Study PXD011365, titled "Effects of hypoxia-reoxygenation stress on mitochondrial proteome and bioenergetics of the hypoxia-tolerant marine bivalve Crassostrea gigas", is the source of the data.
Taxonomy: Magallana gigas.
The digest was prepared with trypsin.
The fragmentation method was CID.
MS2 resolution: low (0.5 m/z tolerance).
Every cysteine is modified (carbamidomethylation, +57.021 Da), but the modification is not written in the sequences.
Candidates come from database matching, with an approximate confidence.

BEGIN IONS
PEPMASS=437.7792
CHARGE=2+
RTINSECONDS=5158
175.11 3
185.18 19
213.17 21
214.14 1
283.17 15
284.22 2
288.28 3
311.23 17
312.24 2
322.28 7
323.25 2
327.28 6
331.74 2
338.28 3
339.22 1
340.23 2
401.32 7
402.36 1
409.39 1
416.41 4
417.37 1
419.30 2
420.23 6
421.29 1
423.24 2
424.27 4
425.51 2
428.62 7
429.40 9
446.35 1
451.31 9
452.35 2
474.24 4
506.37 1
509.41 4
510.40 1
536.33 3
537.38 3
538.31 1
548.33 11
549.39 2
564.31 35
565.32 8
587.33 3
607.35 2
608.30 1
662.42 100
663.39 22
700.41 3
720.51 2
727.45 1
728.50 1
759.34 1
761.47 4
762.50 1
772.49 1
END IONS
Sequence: IVNFILR (0.99)
Modifications: none; Calculated monoisotopic mass: 873.5436 Da; Precursor error: +0.3 ppm; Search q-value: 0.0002; Observed mass: 873.544 Da; Stretches of unproven order: none
Identified fragments:
y1 175.11
a2 185.18
b2 213.17
y2 288.28
b3 327.28
y5^2 331.74
y3 401.32
y3 isotope 402.36
b4 474.24
y4 548.33
y4 isotope 549.39
b5 587.33
y5 662.42
y5 isotope 663.39
b6 700.41
y6 761.47
y6 isotope 762.50